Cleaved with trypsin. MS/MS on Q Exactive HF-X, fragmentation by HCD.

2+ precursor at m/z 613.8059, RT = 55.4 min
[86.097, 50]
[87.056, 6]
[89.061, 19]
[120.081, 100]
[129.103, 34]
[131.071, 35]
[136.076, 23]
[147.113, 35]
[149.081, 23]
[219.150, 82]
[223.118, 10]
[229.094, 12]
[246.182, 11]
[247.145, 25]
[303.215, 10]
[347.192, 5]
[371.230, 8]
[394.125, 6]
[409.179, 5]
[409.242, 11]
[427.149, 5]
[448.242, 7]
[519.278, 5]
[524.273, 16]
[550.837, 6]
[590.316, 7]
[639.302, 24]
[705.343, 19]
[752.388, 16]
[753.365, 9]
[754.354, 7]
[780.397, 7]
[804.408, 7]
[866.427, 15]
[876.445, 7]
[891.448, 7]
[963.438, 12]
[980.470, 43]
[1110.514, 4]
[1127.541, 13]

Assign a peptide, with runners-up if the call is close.
VFNNIDDYVK (99%)

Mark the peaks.
- 86.10: imm L/I
- 87.06: imm N
- 120.08: imm F
- 129.10: y1-H2O
- 136.08: imm Y
- 147.11: y1
- 219.15: a2
- 229.09: internal NN
- 246.18: y2
- 247.15: b2
- 394.13: internal DDY
- 409.24: y3
- 524.27: y4
- 639.30: y5
- 752.39: y6
- 866.43: y7
- 980.47: y8
- 1110.51: y9-NH3
- 1127.54: y9
Probable co-eluting peptide: TLKGETTTEAVDAATAEK [z=3] - y3 347.19, y4 448.24, y5 519.28, y6 590.32, y7 705.34, y8 804.41